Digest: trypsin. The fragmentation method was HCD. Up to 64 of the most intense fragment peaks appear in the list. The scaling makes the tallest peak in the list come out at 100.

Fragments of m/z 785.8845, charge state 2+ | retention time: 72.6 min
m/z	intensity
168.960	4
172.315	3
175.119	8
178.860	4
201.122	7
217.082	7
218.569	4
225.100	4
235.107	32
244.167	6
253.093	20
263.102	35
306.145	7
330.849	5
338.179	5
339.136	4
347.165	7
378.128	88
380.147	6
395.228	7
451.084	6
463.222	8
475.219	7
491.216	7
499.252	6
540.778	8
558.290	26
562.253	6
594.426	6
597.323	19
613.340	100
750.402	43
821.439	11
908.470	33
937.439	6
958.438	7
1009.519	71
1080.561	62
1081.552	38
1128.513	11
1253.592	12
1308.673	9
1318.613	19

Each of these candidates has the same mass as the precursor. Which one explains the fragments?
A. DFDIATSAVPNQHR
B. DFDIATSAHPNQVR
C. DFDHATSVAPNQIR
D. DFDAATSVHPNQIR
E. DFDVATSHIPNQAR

Candidate B, DFDIATSAHPNQVR.

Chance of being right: 99%
Fragment annotation: 613.340 is y5, 378.128 is b3, 1009.519 is y9, 1080.561 is y10, 750.402 is y6, 263.102 is b2, 908.470 is y8, 235.107 is a2, 597.323 is y11^2+, 821.439 is y7, 1308.673 is y12, 175.119 is y1, 540.778 is y10^2+, 463.222 is a4, 958.438 is b9, 491.216 is b4, 562.253 is b5